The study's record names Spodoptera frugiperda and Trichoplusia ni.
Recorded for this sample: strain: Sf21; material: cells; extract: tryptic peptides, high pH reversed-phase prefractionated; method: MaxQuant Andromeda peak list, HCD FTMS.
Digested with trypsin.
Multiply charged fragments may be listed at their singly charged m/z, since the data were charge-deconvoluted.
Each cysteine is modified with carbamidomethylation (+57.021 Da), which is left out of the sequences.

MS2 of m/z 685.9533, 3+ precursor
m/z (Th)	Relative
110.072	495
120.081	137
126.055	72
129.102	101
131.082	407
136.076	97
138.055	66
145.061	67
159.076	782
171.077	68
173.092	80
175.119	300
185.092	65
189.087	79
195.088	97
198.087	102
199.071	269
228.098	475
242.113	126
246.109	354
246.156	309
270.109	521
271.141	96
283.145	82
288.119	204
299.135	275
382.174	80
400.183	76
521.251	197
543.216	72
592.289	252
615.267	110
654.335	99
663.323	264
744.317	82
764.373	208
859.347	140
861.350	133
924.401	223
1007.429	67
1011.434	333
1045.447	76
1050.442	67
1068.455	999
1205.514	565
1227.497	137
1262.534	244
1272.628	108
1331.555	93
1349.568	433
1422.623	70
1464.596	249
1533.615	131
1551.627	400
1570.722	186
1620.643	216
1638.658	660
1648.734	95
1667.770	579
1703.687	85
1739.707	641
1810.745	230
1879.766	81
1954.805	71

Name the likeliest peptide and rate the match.
TGSATSSDSGHGSCTAASCVR, 99%

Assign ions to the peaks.
175.119 is y(1) | 521.251 is y(4) | 592.289 is y(5) | 663.323 is y(6) | 764.373 is y(7) | 924.401 is y(8) | 1011.434 is y(9) | 1068.455 is y(10) | 1205.514 is y(11) | 1262.534 is y(12) | 1349.568 is y(13) | 1464.596 is y(14) | 1551.627 is y(15) | 1638.658 is y(16) | 1739.707 is y(17) | 1810.745 is y(18) | 1954.805 is y(20) | 159.076 is b(2) | 246.109 is b(3) | 1050.442 is y(10)-H2O | 1331.555 is y(13)-H2O | 1533.615 is y(15)-H2O | 1620.643 is y(16)-H2O | 861.350 is y(17)-H2O(2+) | 1879.766 is y(19)-H2O | 228.098 is b(3)-H2O | 299.135 is b(4)-H2O | 400.183 is b(5)-H2O | 131.082 is a(2) | 145.061 is internal GS | 171.077 is internal TS-H2O | 173.092 is internal AT | 189.087 is internal TS | 195.088 is internal GH | 110.072 is immonium H

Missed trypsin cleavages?
It has none.

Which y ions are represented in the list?
y1, y4, y5, y6, y7, y8, y9, y10, y11, y12, y13, y14, y15, y16, y17, y18 and y20.